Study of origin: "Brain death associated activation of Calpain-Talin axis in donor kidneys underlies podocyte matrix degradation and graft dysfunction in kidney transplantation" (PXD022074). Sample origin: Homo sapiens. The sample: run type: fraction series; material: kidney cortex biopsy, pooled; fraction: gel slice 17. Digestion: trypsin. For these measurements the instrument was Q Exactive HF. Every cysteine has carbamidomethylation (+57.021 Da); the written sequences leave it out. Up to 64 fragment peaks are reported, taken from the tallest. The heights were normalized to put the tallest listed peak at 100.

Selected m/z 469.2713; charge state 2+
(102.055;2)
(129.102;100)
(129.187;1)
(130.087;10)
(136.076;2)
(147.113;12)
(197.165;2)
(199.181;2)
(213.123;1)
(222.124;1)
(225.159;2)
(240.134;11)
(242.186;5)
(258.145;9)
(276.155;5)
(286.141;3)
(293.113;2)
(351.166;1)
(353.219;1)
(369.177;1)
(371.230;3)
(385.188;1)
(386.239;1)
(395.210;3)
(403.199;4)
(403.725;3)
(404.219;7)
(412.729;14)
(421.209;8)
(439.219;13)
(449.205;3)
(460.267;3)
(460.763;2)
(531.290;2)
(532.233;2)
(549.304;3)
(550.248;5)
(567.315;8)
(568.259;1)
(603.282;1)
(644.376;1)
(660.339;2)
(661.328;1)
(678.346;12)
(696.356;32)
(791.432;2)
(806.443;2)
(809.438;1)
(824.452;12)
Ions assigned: 147.113: y1 +K, 276.155: y2 +E, 439.219: y3 +Y, 567.315: y4 +K, 696.356: y5 +E, 824.452: y6 +K, 412.729: y6²⁺, 242.186: b2 +LK, 371.230: b3 +E, 791.432: b6 +KYE, 129.102: y1-H2O, 130.087: y1-NH3, 258.145: y2-H2O, 421.209: y3-H2O, 549.304: y4-H2O, 678.346: y5-H2O, 806.443: y6-H2O, 403.725: y6-H2O²⁺, 404.219: y6-NH3²⁺, 225.159: b2-NH3, 353.219: b3-H2O, 644.376: b5-H2O, 460.267: precursor-H2O²⁺, 460.763: precursor-NH3²⁺, 293.113: internal YE, 386.239: internal KEK, 550.248: internal EKYE, 102.055: imm(E), 136.076: imm(Y)
Top candidate: LKEKYEK (firm)
Mods: none; Chemical formula: C43H72N10O13; Precursor error: +0.0 ppm; Backbone bonds with an ion: 6 of 6; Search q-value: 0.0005; Precursor neutral mass: 936.528 Da; Residues whose order the peaks leave open: none